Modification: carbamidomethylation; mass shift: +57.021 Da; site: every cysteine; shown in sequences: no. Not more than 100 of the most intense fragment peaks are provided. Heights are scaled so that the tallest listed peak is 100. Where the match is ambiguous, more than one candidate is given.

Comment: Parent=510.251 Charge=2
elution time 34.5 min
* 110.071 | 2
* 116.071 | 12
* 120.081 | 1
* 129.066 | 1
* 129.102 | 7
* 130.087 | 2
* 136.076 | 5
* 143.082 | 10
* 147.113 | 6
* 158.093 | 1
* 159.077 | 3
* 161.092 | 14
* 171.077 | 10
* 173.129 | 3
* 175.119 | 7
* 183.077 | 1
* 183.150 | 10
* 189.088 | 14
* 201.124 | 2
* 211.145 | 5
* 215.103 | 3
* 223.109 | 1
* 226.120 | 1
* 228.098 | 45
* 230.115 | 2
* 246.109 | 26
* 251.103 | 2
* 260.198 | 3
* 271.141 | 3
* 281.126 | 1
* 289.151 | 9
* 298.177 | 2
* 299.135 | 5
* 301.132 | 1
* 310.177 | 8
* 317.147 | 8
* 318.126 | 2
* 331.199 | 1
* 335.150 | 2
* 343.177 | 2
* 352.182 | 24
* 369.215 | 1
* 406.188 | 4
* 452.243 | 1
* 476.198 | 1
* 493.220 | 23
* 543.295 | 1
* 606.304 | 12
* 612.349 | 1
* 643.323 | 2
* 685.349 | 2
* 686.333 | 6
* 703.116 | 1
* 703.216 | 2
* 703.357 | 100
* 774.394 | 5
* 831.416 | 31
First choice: STGAPLSACR
Certainty: very high
Other contenders: none in contention
PTMs: only the fixed ones | Molecular formula: C40H70N14O15S | Calculated monoisotopic mass: 1018.4866 Da | Intensity explained: 84% | Bond coverage: 8 of 9 | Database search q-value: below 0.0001 | Precursor neutral mass: 1018.487 Da
Identified fragments: 129.07 = int. GA; 158.09 = y1-NH3; 159.08 = int. TG; 161.09 = a2; 171.08 = b2-H2O; 173.13 = int. LS-CO; 175.12 = y1; 183.15 = int. PL-CO; 189.09 = b2; 201.12 = int. LS; 211.15 = int. PL; 226.12 = int. GAP; 228.10 = b3-H2O; 230.12 = int. TGA; 246.11 = b3; 289.15 = a4; 298.18 = int. PLS; 299.14 = b4-H2O; 317.15 = b4; 318.13 = y2-NH3; 335.15 = y2; 343.18 = y6-H2O++; 352.18 = y6++; 369.22 = int. APLS; 406.19 = y3; 476.20 = y4-NH3; 493.22 = y4; 606.30 = y5; 685.35 = b8; 686.33 = y6-NH3; 703.36 = y6; 774.39 = y7; 831.42 = y8

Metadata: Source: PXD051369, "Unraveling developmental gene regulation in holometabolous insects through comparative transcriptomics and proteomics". The analysed material came from Bombyx mori. Conditions of this sample: material: whole animal; time: pupa, day 3 post-pupation; stage: pupa. Proteins were digested with trypsin. The instrument in this experiment was Orbitrap Exploris 480; ions were fragmented by HCD.